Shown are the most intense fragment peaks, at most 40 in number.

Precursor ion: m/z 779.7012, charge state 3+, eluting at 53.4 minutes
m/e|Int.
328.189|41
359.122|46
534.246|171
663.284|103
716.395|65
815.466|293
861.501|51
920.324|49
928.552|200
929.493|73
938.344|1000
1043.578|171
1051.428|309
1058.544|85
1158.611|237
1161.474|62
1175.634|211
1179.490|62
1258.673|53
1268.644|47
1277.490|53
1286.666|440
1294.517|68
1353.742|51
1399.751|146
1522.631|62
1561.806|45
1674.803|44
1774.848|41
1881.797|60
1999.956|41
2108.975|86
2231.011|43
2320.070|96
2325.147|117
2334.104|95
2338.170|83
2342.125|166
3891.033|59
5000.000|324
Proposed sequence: VEVKPYVLDDQLC[+57.0215]DEC[+57.0215]AGAR
Chance of being right: 99%
Modifications: carbamidomethylation on C13 and carbamidomethylation on C16
Formula: C98H157N27O35S2
Calculated monoisotopic mass: 2336.0777 Da
Precursor error: +1.7 ppm
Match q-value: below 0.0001
Neutral mass: 2336.082 Da
Residues the ladder does not order: V1-E2, P5-Y6, C13-D14, C16-R20
Peak annotations: 938.344 [y8]; 1286.666 [b11]; 1051.428 [y9]; 815.466 [b7]; 1158.611 [b10]; 928.552 [b8]; 534.246 [y5]; 1043.578 [b9]; 1399.751 [b12]; 663.284 [y6]; 2108.975 [y18]; 1294.517 [y11]; 716.395 [b6]; 1179.490 [y10]; 1522.631 [y13]; 1161.474 [y10-H2O]; 1881.797 [y16]; 1277.490 [y11-NH3]; 1258.673 [a11]; 1268.644 [b11-H2O]; 359.122 [internal DDQ]; 1674.803 [b14]; 328.189 [b3]

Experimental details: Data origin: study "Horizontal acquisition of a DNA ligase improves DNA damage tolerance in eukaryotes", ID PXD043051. Sample source (organism): Adineta vaga. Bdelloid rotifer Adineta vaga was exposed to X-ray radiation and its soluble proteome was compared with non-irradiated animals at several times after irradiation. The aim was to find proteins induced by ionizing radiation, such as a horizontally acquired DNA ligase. Recorded for this sample: material: whole animal soluble protein extract. Protease: trypsin. Note that the instrument was timsTOF Pro.